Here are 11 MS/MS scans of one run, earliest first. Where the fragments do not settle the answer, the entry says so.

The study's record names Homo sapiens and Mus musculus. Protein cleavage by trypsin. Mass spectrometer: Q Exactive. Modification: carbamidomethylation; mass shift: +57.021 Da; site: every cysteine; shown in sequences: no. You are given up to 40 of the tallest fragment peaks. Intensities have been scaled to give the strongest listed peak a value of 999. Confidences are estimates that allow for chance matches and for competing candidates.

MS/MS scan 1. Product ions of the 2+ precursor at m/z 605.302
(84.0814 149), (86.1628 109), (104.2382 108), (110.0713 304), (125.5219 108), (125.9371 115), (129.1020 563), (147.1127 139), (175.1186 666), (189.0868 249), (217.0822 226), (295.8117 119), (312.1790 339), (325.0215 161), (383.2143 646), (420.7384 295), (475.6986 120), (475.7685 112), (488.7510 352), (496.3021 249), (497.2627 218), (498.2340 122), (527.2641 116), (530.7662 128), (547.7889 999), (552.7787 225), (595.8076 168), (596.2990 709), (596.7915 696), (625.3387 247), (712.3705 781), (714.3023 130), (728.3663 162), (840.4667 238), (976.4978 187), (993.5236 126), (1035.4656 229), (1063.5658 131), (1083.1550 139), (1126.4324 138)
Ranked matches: {"DTH(ox)KSEIAHR": "probable"}
Chemical formula: C49H80N18O18
Bonds covered: 9 of 9
Protein match: Albumin (ALB, P02769)
Annotation:
(84.0814 149) (Imm-K-NH3), (86.1628 109) (?), (104.2382 108) (?), (110.0713 304) (Imm-H), (125.5219 108) (?), (125.9371 115) (?), (129.1020 563) (?), (147.1127 139) (?), (175.1186 666) (y1), (189.0868 249) (a2), (217.0822 226) (b2), (295.8117 119) (?), (312.1790 339) (y2), (325.0215 161) (?), (383.2143 646) (y3), (420.7384 295) (y7(2+)), (475.6986 120) (?), (475.7685 112) (?), (488.7510 352) (y8-NH3(2+)), (496.3021 249) (y4), (497.2627 218) (y8(2+)), (498.2340 122) (b4), (527.2641 116) (?), (530.7662 128) (?), (547.7889 999) (y9(2+)), (552.7787 225) (?), (595.8076 168) (?), (596.2990 709) (precursor-H2O(2+)), (596.7915 696) (precursor-NH3(2+)), (625.3387 247) (y5), (712.3705 781) (y6), (714.3023 130) (b6), (728.3663 162) (?), (840.4667 238) (y7), (976.4978 187) (y8-NH3), (993.5236 126) (y8), (1035.4656 229) (b9), (1063.5658 131) (?), (1083.1550 139) (?), (1126.4324 138) (?)

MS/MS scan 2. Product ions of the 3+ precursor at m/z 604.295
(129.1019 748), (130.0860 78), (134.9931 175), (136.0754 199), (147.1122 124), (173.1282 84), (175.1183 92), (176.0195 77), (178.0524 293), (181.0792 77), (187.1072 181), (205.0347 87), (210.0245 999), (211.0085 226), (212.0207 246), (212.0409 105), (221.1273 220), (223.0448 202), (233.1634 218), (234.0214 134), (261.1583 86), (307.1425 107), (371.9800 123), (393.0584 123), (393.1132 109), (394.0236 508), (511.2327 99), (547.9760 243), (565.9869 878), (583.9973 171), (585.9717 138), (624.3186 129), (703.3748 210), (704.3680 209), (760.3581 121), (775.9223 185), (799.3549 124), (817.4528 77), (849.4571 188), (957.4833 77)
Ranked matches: {"YKSEGKCFSVLGFCK as its M+1 isotope": "probable"}
Chemical formula: C81H124N20O23S2
Bonds covered: 5 of 14
Annotation:
(129.1019 748) (y1-H2O), (130.0860 78) (y1-NH3), (134.9931 175) (?), (136.0754 199) (Imm-Y), (147.1122 124) (y1), (173.1282 84) (?), (175.1183 92) (?), (176.0195 77) (?), (178.0524 293) (?), (181.0792 77) (?), (187.1072 181) (?), (205.0347 87) (?), (210.0245 999) (?), (211.0085 226) (?), (212.0207 246) (?), (212.0409 105) (?), (221.1273 220) (?), (223.0448 202) (?), (233.1634 218) (?), (234.0214 134) (?), (261.1583 86) (?), (307.1425 107) (y2), (371.9800 123) (?), (393.0584 123) (?), (393.1132 109) (?), (394.0236 508) (?), (511.2327 99) (y4), (547.9760 243) (?), (565.9869 878) (?), (583.9973 171) (?), (585.9717 138) (?), (624.3186 129) (y5), (703.3748 210) (?), (704.3680 209) (?), (760.3581 121) (?), (775.9223 185) (?), (799.3549 124) (?), (817.4528 77) (?), (849.4571 188) (?), (957.4833 77) (y8)

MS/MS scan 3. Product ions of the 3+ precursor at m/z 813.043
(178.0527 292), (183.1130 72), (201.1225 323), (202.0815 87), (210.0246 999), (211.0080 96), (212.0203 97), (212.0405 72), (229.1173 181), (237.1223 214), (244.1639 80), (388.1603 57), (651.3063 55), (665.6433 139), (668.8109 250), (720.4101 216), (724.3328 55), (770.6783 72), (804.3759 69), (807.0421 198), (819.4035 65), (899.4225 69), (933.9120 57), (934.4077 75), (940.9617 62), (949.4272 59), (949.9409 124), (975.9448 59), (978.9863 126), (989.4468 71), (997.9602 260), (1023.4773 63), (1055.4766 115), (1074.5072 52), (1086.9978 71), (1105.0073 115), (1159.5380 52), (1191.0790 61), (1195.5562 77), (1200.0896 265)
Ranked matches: {"EVVDPTKCNLLAEKQYGFCK, carrying a calcium ion in place of two protons (+37.947 Da) at an undetermined site": "possible"}
Annotation:
(178.0527 292) (?), (183.1130 72) (?), (201.1225 323) (a2), (202.0815 87) (?), (210.0246 999) (?), (211.0080 96) (?), (212.0203 97) (?), (212.0405 72) (?), (229.1173 181) (b2), (237.1223 214) (?), (244.1639 80) (?), (388.1603 57) (?), (651.3063 55) (?), (665.6433 139) (?), (668.8109 250) (?), (720.4101 216) (?), (724.3328 55) (?), (770.6783 72) (?), (804.3759 69) (?), (807.0421 198) (precursor-H2O(3+)), (819.4035 65) (?), (899.4225 69) (?), (933.9120 57) (?), (934.4077 75) (?), (940.9617 62) (?), (949.4272 59) (y15(2+)), (949.9409 124) (?), (975.9448 59) (?), (978.9863 126) (?), (989.4468 71) (y16-NH3(2+)), (997.9602 260) (y16(2+)), (1023.4773 63) (?), (1055.4766 115) (y17(2+)), (1074.5072 52) (?), (1086.9978 71) (?), (1105.0073 115) (y18(2+)), (1159.5380 52) (?), (1191.0790 61) (?), (1195.5562 77) (?), (1200.0896 265) (?)

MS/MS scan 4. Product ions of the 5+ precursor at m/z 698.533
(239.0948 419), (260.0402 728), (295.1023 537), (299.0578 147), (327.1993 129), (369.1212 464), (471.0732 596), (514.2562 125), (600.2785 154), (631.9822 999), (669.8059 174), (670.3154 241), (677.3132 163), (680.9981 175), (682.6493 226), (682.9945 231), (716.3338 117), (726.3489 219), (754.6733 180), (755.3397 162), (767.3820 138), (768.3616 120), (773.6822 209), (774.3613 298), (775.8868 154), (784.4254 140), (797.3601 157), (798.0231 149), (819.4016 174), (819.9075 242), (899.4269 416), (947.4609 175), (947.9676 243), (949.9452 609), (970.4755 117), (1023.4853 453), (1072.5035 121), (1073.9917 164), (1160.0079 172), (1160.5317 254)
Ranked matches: {"LNVQKSNWEAGN(deam)TFTCSVLHEGLHNHHTEK": "likely", "LNVQKSNWEAGNTFTCSVLHEGLHNHHTEK as its M+1 isotope": "unlikely", "LNVQKSN(deam)WEAGNTFTCSVLHEGLHNHHTEK": "unlikely"}
Annotation, taking the likeliest candidate:
(239.0948 419) (?), (260.0402 728) (?), (295.1023 537) (?), (299.0578 147) (?), (327.1993 129) (b3), (369.1212 464) (?), (471.0732 596) (?), (514.2562 125) (y4), (600.2785 154) (?), (631.9822 999) (?), (669.8059 174) (y11(2+)), (670.3154 241) (?), (677.3132 163) (?), (680.9981 175) (?), (682.6493 226) (y17(3+)), (682.9945 231) (?), (716.3338 117) (y18(3+)), (726.3489 219) (y12(2+)), (754.6733 180) (y19(3+)), (755.3397 162) (?), (767.3820 138) (y13-NH3(2+)), (768.3616 120) (?), (773.6822 209) (y20(3+)), (774.3613 298) (?), (775.8868 154) (y13(2+)), (784.4254 140) (b7), (797.3601 157) (y21(3+)), (798.0231 149) (?), (819.4016 174) (y14(2+)), (819.9075 242) (y14(2+) 13C), (899.4269 416) (y15(2+)), (947.4609 175) (?), (947.9676 243) (?), (949.9452 609) (y16(2+)), (970.4755 117) (?), (1023.4853 453) (y17(2+)), (1072.5035 121) (y9), (1073.9917 164) (y18(2+)), (1160.0079 172) (y20(2+)), (1160.5317 254) (?)

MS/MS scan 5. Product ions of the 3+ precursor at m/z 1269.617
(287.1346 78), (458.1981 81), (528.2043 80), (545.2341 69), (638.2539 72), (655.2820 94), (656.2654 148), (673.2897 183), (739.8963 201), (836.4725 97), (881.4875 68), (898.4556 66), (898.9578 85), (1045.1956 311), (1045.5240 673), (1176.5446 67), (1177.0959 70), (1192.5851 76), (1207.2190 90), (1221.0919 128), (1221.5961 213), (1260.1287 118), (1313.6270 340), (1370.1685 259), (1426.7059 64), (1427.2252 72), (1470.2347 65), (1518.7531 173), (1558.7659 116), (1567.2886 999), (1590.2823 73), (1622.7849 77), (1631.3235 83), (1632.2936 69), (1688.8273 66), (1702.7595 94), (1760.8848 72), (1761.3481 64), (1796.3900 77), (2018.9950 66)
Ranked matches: {"SQASGNQPPSILGQGGSAQNMGPRPGAPSQGLFGQPSSR as its M+1 isotope": "probable"}
Chemical formula: C158H253N53O55S
Bonds covered: 11 of 38
Protein match: Nuclear receptor coactivator 5 (NCOA5, Q9HCD5)
Annotation:
(287.1346 78) (b3), (458.1981 81) (?), (528.2043 80) (b6-NH3), (545.2341 69) (b6), (638.2539 72) (?), (655.2820 94) (b7-H2O), (656.2654 148) (b7-NH3), (673.2897 183) (b7), (739.8963 201) (?), (836.4725 97) (?), (881.4875 68) (?), (898.4556 66) (y18(2+)), (898.9578 85) (y18(2+) 13C), (1045.1956 311) (?), (1045.5240 673) (?), (1176.5446 67) (?), (1177.0959 70) (?), (1192.5851 76) (y24(2+)), (1207.2190 90) (?), (1221.0919 128) (y25(2+)), (1221.5961 213) (y25(2+) 13C), (1260.1287 118) (?), (1313.6270 340) (y27(2+)), (1370.1685 259) (y28(2+)), (1426.7059 64) (y29(2+)), (1427.2252 72) (?), (1470.2347 65) (y30(2+)), (1518.7531 173) (y31(2+)), (1558.7659 116) (y32-NH3(2+)), (1567.2886 999) (y32(2+)), (1590.2823 73) (?), (1622.7849 77) (y33-NH3(2+)), (1631.3235 83) (y33(2+)), (1632.2936 69) (?), (1688.8273 66) (?), (1702.7595 94) (?), (1760.8848 72) (?), (1761.3481 64) (?), (1796.3900 77) (?), (2018.9950 66) (?)

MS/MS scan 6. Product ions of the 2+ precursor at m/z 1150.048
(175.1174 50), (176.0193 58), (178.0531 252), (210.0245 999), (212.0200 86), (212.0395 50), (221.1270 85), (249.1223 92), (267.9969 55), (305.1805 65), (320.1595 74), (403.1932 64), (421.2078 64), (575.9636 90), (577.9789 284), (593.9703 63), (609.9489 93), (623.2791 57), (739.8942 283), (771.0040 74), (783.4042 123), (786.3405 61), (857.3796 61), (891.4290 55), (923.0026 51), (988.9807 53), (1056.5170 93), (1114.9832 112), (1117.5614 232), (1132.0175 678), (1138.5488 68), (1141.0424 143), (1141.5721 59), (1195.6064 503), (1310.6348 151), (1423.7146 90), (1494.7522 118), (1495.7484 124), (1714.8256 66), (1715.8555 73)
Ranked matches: {"TFATYGYALDPSLDNHQVSAK as its M+1 isotope": "probable"}
Chemical formula: C103H152N26O34
Bonds covered: 10 of 20
Annotation:
(175.1174 50) (?), (176.0193 58) (?), (178.0531 252) (?), (210.0245 999) (?), (212.0200 86) (?), (212.0395 50) (?), (221.1270 85) (a2), (249.1223 92) (b2), (267.9969 55) (?), (305.1805 65) (y3), (320.1595 74) (b3), (403.1932 64) (b4-H2O), (421.2078 64) (b4), (575.9636 90) (?), (577.9789 284) (?), (593.9703 63) (?), (609.9489 93) (?), (623.2791 57) (b6-H2O), (739.8942 283) (?), (771.0040 74) (?), (783.4042 123) (y7), (786.3405 61) (b7-H2O), (857.3796 61) (b8-H2O), (891.4290 55) (?), (923.0026 51) (?), (988.9807 53) (?), (1056.5170 93) (?), (1114.9832 112) (?), (1117.5614 232) (?), (1132.0175 678) (?), (1138.5488 68) (?), (1141.0424 143) (precursor-NH3(2+)), (1141.5721 59) (?), (1195.6064 503) (y11), (1310.6348 151) (y12), (1423.7146 90) (y13), (1494.7522 118) (y14), (1495.7484 124) (y14 13C), (1714.8256 66) (y16), (1715.8555 73) (?)

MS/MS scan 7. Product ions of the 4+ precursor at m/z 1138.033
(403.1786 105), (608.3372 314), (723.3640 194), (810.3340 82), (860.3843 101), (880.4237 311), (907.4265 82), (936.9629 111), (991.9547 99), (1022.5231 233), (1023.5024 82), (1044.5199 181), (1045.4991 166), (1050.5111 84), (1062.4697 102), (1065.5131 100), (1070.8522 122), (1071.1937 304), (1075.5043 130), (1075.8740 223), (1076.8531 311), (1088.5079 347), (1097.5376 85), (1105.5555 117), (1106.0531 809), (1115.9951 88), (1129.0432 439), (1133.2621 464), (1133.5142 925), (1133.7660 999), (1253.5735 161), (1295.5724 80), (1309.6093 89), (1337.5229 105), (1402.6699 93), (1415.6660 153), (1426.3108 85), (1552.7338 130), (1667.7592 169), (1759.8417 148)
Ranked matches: {"QQTQHAVEGDCDIHVLKQDGQFSVLFTKCDSSPDSAEDVR as its M+2 isotope": "possible"}
Annotation:
(403.1786 105) (?), (608.3372 314) (?), (723.3640 194) (?), (810.3340 82) (b14(2+)), (860.3843 101) (?), (880.4237 311) (?), (907.4265 82) (b16-H2O(2+)), (936.9629 111) (?), (991.9547 99) (?), (1022.5231 233) (?), (1023.5024 82) (?), (1044.5199 181) (?), (1045.4991 166) (?), (1050.5111 84) (?), (1062.4697 102) (y10), (1065.5131 100) (?), (1070.8522 122) (b28(3+)), (1071.1937 304) (b28(3+) 13C), (1075.5043 130) (?), (1075.8740 223) (?), (1076.8531 311) (?), (1088.5079 347) (?), (1097.5376 85) (?), (1105.5555 117) (?), (1106.0531 809) (?), (1115.9951 88) (?), (1129.0432 439) (?), (1133.2621 464) (precursor-NH3(4+)), (1133.5142 925) (precursor-NH3(4+) 13C), (1133.7660 999) (precursor-NH3(4+) 13C2), (1253.5735 161) (?), (1295.5724 80) (?), (1309.6093 89) (?), (1337.5229 105) (y12), (1402.6699 93) (?), (1415.6660 153) (?), (1426.3108 85) (?), (1552.7338 130) (?), (1667.7592 169) (?), (1759.8417 148) (?)

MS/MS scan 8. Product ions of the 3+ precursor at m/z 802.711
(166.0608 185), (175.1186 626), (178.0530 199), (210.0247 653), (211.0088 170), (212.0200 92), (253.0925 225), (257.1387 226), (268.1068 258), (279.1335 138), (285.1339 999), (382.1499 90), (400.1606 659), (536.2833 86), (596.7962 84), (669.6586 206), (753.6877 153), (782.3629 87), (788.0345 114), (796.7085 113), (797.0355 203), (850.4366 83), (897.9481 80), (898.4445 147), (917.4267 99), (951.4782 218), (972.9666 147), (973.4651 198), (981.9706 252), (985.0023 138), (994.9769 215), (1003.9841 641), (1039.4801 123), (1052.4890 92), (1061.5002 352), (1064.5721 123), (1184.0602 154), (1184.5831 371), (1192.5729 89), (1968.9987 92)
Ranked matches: none found

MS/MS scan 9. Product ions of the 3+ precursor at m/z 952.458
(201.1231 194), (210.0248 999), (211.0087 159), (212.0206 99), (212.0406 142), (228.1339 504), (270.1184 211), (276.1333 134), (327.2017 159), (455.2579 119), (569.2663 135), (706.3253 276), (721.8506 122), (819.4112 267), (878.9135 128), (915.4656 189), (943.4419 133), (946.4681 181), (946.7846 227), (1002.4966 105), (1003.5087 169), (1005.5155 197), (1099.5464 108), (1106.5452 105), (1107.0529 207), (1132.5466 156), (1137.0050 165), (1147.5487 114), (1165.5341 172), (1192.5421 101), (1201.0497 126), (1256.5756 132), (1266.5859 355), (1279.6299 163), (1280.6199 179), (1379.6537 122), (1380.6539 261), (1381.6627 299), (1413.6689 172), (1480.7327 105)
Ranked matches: {"LNVQKSNWEAGNTFTCSVLHEGLHN": "confident"}
Chemical formula: C123H187N37O40S
Bonds covered: 14 of 24
Annotation:
(201.1231 194) (?), (210.0248 999) (?), (211.0087 159) (?), (212.0206 99) (?), (212.0406 142) (?), (228.1339 504) (b2), (270.1184 211) (y2), (276.1333 134) (y5-H2O(2+)), (327.2017 159) (b3), (455.2579 119) (b4), (569.2663 135) (y5), (706.3253 276) (y6), (721.8506 122) (b13(2+)), (819.4112 267) (y7), (878.9135 128) (y16(2+)), (915.4656 189) (?), (943.4419 133) (y17(2+)), (946.4681 181) (precursor-H2O(3+)), (946.7846 227) (precursor-NH3(3+)), (1002.4966 105) (?), (1003.5087 169) (?), (1005.5155 197) (y9), (1099.5464 108) (b9), (1106.5452 105) (?), (1107.0529 207) (?), (1132.5466 156) (?), (1137.0050 165) (y20(2+)), (1147.5487 114) (y10-H2O), (1165.5341 172) (y10), (1192.5421 101) (y21-NH3(2+)), (1201.0497 126) (y21(2+)), (1256.5756 132) (y22-NH3(2+)), (1266.5859 355) (y11), (1279.6299 163) (?), (1280.6199 179) (?), (1379.6537 122) (?), (1380.6539 261) (?), (1381.6627 299) (?), (1413.6689 172) (y12), (1480.7327 105) (?)

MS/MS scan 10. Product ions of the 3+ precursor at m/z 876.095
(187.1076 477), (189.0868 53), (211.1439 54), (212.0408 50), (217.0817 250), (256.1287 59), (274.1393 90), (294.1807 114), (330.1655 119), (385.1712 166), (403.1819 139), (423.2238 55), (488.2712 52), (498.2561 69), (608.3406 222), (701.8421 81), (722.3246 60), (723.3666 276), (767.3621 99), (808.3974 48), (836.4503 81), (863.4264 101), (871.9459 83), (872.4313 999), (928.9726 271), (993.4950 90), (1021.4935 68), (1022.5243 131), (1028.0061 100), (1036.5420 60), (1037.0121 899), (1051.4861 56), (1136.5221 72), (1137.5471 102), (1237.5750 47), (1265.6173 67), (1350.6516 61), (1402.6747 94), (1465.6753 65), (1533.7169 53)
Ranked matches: {"LIIHGCTPEDIKTYTCDAKDFK as its M+1 isotope": "probable"}
Chemical formula: C115H181N29O37S2
Bonds covered: 6 of 21
Protein match: Titin (Ttn, A2ASS6)
Annotation:
(187.1076 477) (?), (189.0868 53) (?), (211.1439 54) (?), (212.0408 50) (?), (217.0817 250) (?), (256.1287 59) (?), (274.1393 90) (?), (294.1807 114) (y2), (330.1655 119) (?), (385.1712 166) (?), (403.1819 139) (?), (423.2238 55) (?), (488.2712 52) (?), (498.2561 69) (?), (608.3406 222) (y5), (701.8421 81) (?), (722.3246 60) (?), (723.3666 276) (y6), (767.3621 99) (?), (808.3974 48) (?), (836.4503 81) (?), (863.4264 101) (b15-NH3(2+)), (871.9459 83) (b15(2+)), (872.4313 999) (?), (928.9726 271) (?), (993.4950 90) (?), (1021.4935 68) (b9), (1022.5243 131) (?), (1028.0061 100) (?), (1036.5420 60) (?), (1037.0121 899) (?), (1051.4861 56) (?), (1136.5221 72) (b10), (1137.5471 102) (?), (1237.5750 47) (?), (1265.6173 67) (?), (1350.6516 61) (?), (1402.6747 94) (?), (1465.6753 65) (?), (1533.7169 53) (?)

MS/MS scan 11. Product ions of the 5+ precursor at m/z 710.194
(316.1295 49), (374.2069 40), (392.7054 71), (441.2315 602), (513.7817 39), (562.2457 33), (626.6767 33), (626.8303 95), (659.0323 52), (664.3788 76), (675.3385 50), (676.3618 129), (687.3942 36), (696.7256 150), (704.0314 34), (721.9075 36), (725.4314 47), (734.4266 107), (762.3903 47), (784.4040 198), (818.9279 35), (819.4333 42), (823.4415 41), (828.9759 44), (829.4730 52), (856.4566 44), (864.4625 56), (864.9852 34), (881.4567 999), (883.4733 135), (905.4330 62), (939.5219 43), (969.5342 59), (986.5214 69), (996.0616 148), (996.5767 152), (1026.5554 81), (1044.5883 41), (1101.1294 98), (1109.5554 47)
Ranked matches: no reliable match